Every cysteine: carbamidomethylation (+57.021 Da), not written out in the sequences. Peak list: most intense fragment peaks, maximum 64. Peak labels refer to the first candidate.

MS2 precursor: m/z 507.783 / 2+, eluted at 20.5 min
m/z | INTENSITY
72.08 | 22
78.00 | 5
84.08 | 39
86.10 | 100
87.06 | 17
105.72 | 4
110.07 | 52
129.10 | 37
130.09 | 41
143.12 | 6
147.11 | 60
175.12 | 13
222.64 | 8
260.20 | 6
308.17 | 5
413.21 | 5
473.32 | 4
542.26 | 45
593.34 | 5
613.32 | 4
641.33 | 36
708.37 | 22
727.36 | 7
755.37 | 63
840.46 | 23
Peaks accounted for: y1 = 147.11 | y2 = 260.20 | b3 = 413.21 | b4 = 542.26 | b5 = 641.33 | b6 = 755.37 | y1-H2O = 129.10 | y1-NH3 = 130.09 | imm V = 72.08 | imm K-NH3 = 84.08 | imm L/I = 86.10 | imm N = 87.06
Ranked matches:
#1 [Formyl]-RVEEVNIK: 0.85
Chemical formula: C43H75N13O15; Calculated monoisotopic mass: 1013.5506 Da; From protein: GTP pyrophosphokinase (relA, O54408); Location: 228-235; Taxon: Bacillus subtilis; Measured neutral mass: 1013.551 Da

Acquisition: The sample under study is from Bacillus subtilis subsp. subtilis str. 168. Sample conditions: strain: 168; material: affinity pull-down eluate; extract: SDS-PAGE gel band, in-gel trypsin digest. Protein cleavage by trypsin. The method of fragmentation was HCD.